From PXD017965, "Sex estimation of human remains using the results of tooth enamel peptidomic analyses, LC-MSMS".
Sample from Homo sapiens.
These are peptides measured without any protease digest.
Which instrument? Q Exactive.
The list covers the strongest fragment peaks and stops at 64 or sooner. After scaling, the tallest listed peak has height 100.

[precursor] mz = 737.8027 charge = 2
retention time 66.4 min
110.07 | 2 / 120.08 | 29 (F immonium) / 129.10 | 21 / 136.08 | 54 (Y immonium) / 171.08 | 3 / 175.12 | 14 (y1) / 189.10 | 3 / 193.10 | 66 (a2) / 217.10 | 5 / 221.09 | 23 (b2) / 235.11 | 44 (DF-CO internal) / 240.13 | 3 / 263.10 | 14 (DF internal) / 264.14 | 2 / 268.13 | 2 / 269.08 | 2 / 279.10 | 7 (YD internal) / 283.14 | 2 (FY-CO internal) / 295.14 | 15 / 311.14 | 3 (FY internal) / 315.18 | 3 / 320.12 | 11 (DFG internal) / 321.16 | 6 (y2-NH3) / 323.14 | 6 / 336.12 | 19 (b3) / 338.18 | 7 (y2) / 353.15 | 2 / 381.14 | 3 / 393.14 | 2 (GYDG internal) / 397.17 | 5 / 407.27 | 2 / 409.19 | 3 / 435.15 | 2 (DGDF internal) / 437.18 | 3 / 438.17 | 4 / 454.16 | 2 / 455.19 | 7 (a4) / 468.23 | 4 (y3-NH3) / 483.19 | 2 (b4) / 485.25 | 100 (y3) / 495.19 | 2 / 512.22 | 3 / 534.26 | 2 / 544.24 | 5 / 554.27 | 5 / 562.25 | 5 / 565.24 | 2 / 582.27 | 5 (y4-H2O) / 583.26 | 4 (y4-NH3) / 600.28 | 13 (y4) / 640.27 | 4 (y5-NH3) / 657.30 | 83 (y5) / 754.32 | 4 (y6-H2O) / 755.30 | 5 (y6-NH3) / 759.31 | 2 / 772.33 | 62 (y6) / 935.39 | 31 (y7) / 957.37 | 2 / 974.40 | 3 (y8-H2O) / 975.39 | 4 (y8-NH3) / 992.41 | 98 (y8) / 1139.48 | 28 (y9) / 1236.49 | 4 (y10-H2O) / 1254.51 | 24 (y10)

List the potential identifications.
{"GYDFGYDGDFYR": "99%"}

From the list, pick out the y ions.
y1, y2, y3, y4, y5, y6, y7, y8, y9 and y10.